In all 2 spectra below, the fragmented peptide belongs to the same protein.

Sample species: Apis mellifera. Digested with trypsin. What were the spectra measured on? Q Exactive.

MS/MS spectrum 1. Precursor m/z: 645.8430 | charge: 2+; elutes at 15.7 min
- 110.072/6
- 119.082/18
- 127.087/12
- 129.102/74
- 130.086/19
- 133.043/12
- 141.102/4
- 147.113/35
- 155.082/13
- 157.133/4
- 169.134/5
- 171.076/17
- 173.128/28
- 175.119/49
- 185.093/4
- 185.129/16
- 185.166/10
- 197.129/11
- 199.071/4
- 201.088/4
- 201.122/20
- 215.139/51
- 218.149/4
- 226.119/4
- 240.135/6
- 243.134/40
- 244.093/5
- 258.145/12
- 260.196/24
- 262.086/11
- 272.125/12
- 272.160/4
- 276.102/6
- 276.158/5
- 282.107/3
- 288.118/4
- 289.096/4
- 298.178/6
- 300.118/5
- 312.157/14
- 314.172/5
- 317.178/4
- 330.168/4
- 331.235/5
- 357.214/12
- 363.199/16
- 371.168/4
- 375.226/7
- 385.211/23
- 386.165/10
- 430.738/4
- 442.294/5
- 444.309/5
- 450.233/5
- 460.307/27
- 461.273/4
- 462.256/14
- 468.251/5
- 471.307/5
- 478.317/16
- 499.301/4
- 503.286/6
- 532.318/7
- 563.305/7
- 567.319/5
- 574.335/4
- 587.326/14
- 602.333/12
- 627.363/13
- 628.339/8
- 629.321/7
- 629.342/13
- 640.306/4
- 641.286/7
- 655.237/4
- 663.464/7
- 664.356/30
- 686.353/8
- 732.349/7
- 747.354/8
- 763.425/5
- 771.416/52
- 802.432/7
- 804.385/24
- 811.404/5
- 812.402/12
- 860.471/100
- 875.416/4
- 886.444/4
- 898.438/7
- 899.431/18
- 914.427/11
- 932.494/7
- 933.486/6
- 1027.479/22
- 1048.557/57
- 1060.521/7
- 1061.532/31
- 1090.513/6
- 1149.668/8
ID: LESTPVTTSVEK [99%]
Assigned peaks: y1-18 (129.102) | y1-17 (130.086) | y1 (147.113) | a2 (215.139) | b2 (243.134) | y2-18 (258.145) | y2 (276.158) | internal TPV (298.178) | b3-18 (312.157) | b3 (330.168) | y3-18 (357.214) | y3 (375.226) | internal STPV (385.211) | y8^2 (430.738) | y4 (462.256) | y5 (563.305) | y6 (664.356) | y7 (763.425) | b8-18 (811.404) | y8 (860.471) | b9-18 (898.438) | y10 (1048.557)

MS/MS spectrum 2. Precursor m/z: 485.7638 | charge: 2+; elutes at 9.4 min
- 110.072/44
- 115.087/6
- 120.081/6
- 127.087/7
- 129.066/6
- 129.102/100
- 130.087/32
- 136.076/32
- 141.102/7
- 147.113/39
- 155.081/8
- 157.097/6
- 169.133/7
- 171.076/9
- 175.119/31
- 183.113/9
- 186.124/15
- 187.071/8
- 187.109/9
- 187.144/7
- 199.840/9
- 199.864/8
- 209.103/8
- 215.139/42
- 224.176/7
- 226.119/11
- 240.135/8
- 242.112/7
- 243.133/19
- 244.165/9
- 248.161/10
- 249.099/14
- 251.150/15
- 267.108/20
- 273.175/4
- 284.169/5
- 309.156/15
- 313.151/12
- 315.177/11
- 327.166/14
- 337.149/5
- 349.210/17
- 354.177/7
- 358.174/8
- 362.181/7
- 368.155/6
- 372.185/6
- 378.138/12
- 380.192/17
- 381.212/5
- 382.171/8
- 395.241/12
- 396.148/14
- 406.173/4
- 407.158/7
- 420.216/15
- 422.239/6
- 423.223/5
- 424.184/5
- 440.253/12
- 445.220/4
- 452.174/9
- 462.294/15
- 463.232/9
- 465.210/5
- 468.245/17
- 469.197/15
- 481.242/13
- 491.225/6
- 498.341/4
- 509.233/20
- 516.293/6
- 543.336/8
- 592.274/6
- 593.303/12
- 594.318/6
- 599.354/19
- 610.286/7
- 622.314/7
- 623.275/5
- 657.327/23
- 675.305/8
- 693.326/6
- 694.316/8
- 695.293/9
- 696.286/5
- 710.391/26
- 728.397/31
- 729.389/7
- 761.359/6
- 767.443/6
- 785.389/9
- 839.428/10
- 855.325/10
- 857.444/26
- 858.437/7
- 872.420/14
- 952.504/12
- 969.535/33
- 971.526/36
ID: LEEHLTTK [99%]
Assigned peaks: immonium H (110.072) | y1-18 (129.102) | y1-17 (130.087) | y1 (147.113) | a2 (215.139) | b2 (243.133) | y2 (248.161) | y3 (349.210) | b6^2 (362.181) | internal EEH-18 (378.138) | internal EHL (380.192) | internal EEH (396.148) | y7-18^2 (420.216) | y4 (462.294) | a4 (481.242) | b4-18 (491.225) | b4 (509.233) | y5 (599.354) | b5 (622.314) | y6-18 (710.391) | y6 (728.397) | y7-18 (839.428) | y7 (857.444)

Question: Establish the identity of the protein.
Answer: Titin (LOC409981, A0A7M7L336).